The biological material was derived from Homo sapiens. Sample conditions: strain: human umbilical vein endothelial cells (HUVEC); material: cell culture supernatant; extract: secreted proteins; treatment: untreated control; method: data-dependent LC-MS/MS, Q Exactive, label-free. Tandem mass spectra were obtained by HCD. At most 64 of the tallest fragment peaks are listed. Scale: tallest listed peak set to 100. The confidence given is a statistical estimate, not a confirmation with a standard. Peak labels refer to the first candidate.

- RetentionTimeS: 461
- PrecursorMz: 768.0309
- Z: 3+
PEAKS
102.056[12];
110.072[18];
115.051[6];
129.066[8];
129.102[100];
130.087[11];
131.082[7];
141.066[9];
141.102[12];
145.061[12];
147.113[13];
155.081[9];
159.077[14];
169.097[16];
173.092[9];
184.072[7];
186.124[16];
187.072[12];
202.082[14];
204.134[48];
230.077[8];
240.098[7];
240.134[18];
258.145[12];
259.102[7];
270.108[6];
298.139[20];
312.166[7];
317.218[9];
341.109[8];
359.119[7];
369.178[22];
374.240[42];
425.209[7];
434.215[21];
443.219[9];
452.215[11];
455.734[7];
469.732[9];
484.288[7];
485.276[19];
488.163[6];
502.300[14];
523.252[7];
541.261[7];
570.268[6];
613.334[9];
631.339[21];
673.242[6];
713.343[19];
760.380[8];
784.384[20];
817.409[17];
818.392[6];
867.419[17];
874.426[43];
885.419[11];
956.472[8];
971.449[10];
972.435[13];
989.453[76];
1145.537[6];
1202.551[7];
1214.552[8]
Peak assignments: 147.113 is y1 +K, 204.134 is y2 +G, 317.218 is y3 +L, 374.240 is y4 +G, 502.300 is y5 +Q, 631.339 is y6 +E, 760.380 is y7 +E, 817.409 is y8 +G, 874.426 is y9 +G, 989.453 is y10 +N[+0.9840], 1145.537 is y12 +GV, 1202.551 is y13 +G, 159.077 is b2 +AS, 713.343 is b7, 784.384 is b8 +A, 885.419 is b9 +T, 443.219 is b9^2, 956.472 is b10 +A, 1214.552 is b14, 129.102 is y1-18, 130.087 is y1-17, 186.124 is y2-18, 485.276 is y5-17, 613.334 is y6-18, 971.449 is y10-18, 972.435 is y10-17, 141.066 is b2-18, 270.108 is b3-18, 867.419 is b9-18, 434.215 is b9-18^2, 469.732 is b10-18^2, 570.268 is b13-18^2, 131.082 is a2, 115.051 is GG internal, 129.066 is AG internal, 141.102 is PA-28 internal, 145.061 is GS internal, 155.081 is AT-18 internal, 169.097 is PA internal, 173.092 is AT internal, 184.072 is GSG-18 internal, 187.072 is GE internal, 202.082 is GSG internal, 230.077 is N[+0.9840]GG internal, 240.134 is EK-18 internal, 258.145 is EK internal, 259.102 is GSGG internal, 298.139 is PAE internal, 359.119 is N[+0.9840]GGE internal, 369.178 is PAEA internal, 541.261 is PAEATA internal, 102.056 is imm(E)
Best match: ASEKPAEATAGSGGVN[+0.9840]GGEEQGLGK [99%]
PTMs: deamidation on N16 | Chemical formula: C93H152N28O40 | Theoretical neutral mass: 2301.0721 Da | Backbone bonds with an ion: 18 of 24 | Species: Homo sapiens